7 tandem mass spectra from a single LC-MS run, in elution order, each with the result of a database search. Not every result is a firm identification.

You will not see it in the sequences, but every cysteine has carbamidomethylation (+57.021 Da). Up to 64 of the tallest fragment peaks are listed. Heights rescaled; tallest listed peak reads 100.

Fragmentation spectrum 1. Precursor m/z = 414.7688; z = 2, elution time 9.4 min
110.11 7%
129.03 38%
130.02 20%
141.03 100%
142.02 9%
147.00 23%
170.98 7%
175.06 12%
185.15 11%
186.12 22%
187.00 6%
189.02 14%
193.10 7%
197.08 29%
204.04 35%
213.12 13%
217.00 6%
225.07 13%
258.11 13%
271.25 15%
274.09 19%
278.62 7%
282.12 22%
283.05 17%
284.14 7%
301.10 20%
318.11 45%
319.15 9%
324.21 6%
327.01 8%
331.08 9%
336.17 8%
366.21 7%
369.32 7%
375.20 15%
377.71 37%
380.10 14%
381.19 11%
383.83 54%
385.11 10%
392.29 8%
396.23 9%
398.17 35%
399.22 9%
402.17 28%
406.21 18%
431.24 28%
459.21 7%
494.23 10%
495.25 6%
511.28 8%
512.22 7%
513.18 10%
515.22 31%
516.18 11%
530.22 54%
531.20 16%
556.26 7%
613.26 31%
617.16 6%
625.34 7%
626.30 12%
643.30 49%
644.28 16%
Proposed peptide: KGIVNAVK (probable, 85%)
Mass error: +0.2 ppm | Observed mass: 827.523 Da | Residues whose order the peaks leave open: K1-G2, N5-V7
Labelled peaks: 530.22 y5, 643.30 y6, 129.03 y1-H2O, 398.17 b4, 431.24 y4, 147.00 y1, 186.12 b2, 282.12 b3-NH3, 531.20 y5 iso1, 644.28 y6 iso1, 380.10 b4-H2O, 626.30 y6-NH3, 513.18 y5-NH3, 494.23 b5-H2O, 399.22 b4 iso1, 625.34 y6-H2O

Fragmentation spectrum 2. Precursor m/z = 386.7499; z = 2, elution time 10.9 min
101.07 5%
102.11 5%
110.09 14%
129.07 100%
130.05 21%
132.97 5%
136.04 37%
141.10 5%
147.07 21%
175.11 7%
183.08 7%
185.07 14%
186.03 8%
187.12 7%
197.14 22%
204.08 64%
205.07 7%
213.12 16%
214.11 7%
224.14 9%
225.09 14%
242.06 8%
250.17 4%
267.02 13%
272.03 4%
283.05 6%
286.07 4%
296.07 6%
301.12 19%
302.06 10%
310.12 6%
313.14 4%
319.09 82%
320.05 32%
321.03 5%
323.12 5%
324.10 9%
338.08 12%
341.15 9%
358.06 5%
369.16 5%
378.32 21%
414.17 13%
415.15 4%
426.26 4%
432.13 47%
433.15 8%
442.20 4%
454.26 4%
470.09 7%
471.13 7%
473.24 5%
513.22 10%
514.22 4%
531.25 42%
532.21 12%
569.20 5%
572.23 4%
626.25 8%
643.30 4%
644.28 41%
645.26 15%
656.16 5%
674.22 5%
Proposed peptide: KLVEVGK (favoured, 75%); or KLVPSTK (outside chance, 15%); or KILDVGK (outside chance, 5%)
Observed mass: 771.485 Da
Labelled peaks for the first candidate: 129.07 y1-H2O, 204.08 y2, 432.13 y4, 531.25 y5, 644.28 y6, 147.07 y1, 645.26 y6 iso1, 225.09 b2-NH3, 414.17 y4-H2O, 532.21 y5 iso1, 513.22 y5-H2O, 324.10 b3-NH3, 341.15 b3, 224.14 b2-H2O, 433.15 y4 iso1, 242.06 b2, 101.07 a1, 313.14 a3, 442.20 a4

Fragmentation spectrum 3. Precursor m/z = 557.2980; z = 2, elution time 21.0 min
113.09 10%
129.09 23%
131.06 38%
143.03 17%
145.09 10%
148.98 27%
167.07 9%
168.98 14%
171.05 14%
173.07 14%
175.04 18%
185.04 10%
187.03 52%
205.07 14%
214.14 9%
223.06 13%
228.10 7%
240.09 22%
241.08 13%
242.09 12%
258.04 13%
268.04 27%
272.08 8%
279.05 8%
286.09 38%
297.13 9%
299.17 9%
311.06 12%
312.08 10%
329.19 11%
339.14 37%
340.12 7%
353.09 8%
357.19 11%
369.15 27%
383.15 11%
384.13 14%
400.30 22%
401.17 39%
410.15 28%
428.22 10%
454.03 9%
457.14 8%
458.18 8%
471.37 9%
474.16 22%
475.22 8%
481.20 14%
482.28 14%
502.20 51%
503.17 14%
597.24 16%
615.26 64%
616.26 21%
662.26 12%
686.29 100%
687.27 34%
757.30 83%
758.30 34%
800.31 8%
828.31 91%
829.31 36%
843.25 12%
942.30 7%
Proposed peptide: EGVAAALTPER (secure, 99%)
Mass error: -1.0 ppm | Observed mass: 1112.581 Da | Residues whose order the peaks leave open: E1-G2, P9-E10
Labelled peaks: 686.29 y6, 828.31 y8, 757.30 y7, 615.26 y5, 187.03 b2, 502.20 y4, 401.17 y3, 286.09 b3, 339.14 b4-H2O, 829.31 y8 iso1, 687.27 y6 iso1, 758.30 y7 iso1, 410.15 b5-H2O, 268.04 b3-H2O, 616.26 y5 iso1, 175.04 y1, 597.24 y5-H2O, 503.17 y4 iso1, 384.13 y3-NH3, 168.98 b2-H2O, 481.20 b6-H2O, 258.04 a3, 329.19 a4, 357.19 b4, 383.15 y3-H2O, 428.22 b5

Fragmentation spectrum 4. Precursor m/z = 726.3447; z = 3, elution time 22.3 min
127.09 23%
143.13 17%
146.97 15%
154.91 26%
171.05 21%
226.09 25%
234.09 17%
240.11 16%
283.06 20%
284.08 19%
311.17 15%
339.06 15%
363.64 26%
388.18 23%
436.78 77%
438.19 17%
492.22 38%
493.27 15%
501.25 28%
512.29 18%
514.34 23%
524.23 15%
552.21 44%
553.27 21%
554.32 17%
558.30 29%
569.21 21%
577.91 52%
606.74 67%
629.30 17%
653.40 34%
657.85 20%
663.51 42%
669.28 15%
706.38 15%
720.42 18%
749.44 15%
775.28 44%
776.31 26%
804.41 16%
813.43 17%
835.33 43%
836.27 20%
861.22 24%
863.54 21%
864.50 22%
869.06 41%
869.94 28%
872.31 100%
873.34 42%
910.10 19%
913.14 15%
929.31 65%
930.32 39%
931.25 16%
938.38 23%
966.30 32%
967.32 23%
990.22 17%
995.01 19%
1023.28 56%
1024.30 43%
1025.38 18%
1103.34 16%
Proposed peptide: RGPP[+15.9949]GAPGEMGPQGPPGEP[+15.9949]GFR (outside chance, 35%)
Observed mass: 2176.012 Da
Labelled peaks: 872.31 y8, 436.78 y8++, 606.74 y12++, 929.31 y9, 1023.28 b11, 577.91 y11++, 775.28 y7, 552.21 b6, 1024.30 b11 iso1, 835.33 b9, 873.34 y8 iso1, 930.32 y9 iso1, 492.22 y4, 653.40 b14++, 966.30 b10, 776.31 y7 iso1, 938.38 a10, 967.32 b10 iso1, 388.18 y7++, 553.27 b6 iso1, 283.06 a3, 836.27 b9 iso1, 720.42 p-H2O+++, 512.29 b11++, 813.43 y16++, 804.41 y16-H2O++, 706.38 b8, 524.23 a6, 311.17 b3 or y5++, 493.27 y4 iso1

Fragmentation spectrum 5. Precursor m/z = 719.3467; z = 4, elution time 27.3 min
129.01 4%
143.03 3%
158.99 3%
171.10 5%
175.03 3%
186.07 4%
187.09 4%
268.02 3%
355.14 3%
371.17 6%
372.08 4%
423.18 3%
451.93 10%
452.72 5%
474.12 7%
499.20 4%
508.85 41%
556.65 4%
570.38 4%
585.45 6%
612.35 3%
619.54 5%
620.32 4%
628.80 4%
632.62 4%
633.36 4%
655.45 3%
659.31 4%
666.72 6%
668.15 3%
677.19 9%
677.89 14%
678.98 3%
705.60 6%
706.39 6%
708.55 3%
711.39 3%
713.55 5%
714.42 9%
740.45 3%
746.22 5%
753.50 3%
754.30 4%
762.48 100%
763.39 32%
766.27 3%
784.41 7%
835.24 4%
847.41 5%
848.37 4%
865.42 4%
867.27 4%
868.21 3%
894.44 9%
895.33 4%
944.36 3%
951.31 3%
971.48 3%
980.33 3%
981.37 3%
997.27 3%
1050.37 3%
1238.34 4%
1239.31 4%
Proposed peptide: GEQGPP[+15.9949]GPP[+15.9949]GFQGLP[+15.9949]GPSGPAGEVGKP[+15.9949]GER (uncertain, 55%); or GEQGP[+15.9949]P[+15.9949]GPPGFQGLP[+15.9949]GPSGPAGEVGKP[+15.9949]GER (outside chance, 10%)
Observed mass: 2873.358 Da
Labelled peaks for the first candidate: 762.48 y16++, 508.85 y16+++, 451.93 b5-NH3 or y14+++, 677.19 y14++, 474.12 y4, 847.41 y18++, 187.09 b2, 659.31 y6, 944.36 y9, 175.03 y1, 158.99 a2, 355.14 b4-NH3

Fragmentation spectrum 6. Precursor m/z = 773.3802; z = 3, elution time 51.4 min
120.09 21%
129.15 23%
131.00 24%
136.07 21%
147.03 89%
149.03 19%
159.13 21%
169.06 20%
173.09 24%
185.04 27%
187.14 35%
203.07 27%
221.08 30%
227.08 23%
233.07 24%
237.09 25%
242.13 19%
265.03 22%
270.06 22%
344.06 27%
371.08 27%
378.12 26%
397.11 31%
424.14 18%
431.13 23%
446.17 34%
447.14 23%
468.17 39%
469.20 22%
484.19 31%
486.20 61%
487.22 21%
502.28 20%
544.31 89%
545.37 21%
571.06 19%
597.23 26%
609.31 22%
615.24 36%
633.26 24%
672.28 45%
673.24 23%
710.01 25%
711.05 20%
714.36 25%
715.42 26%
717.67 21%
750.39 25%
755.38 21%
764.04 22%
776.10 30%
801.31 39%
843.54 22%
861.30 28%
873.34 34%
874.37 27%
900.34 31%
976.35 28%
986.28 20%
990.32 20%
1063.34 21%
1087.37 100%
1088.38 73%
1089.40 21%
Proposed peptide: EMTASLPATTDLPEFFVASYK (secure, 99%)
Mass error: -0.0 ppm | Observed mass: 2317.119 Da | Residues whose order the peaks leave open: E1-S5, P7-A8, D11-L12, F16-V17, S19-Y20
Labelled peaks: 1087.37 y9, 147.03 y1, 544.31 y9++, 1088.38 y9 iso1, 801.31 b8, 468.17 y4, 615.24 b6-H2O, 397.11 y3, 900.34 y16++, 861.30 y7, 344.06 b3-H2O, 714.36 y6, 233.07 a2, 633.26 b6, 431.13 y7++, 843.54 y15++, 120.09 immonium F, 136.07 immonium Y, 990.32 y8, 502.28 b10++

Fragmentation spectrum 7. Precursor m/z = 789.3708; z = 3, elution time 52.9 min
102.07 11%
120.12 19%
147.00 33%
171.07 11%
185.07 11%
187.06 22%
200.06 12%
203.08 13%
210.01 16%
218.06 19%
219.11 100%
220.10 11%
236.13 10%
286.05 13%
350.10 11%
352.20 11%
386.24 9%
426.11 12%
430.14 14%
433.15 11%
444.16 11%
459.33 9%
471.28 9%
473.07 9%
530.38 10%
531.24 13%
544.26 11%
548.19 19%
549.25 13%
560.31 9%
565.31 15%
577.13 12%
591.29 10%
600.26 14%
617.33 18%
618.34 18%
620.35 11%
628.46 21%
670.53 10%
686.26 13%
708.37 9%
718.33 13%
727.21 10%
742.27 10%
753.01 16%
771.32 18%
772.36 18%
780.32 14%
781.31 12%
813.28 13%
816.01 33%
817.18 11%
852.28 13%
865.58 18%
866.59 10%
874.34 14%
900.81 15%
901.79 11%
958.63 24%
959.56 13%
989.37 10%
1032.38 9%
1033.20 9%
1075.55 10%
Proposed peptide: ESSFDAVFLDPFDNCGLIVAK and a sodium ion in place of a proton (+21.982 Da), position not fixed by the fragments (probable, 90%)
Observed mass: 2365.091 Da
Labelled peaks: 816.01 y14++, 147.00 y1, 958.63 y17++, 218.06 y2, 617.33 y11++, 865.58 y15++, 900.81 y16++, 430.14 y4, 874.34 y8, 600.26 y6, 200.06 y2-H2O, 989.37 y9, 1075.55 y19++, 742.27 y13++ or y7-H2O, 1032.38 y18++

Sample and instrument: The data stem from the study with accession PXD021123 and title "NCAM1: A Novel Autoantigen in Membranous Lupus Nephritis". This one is from Homo sapiens. Sample details: material: frozen kidney biopsy tissue; extract: IgG co-immunoprecipitation (protein G beads). The peptides result from digestion with trypsin. The data come from Orbitrap Fusion Lumos. MS2 resolution: low (0.5 m/z tolerance).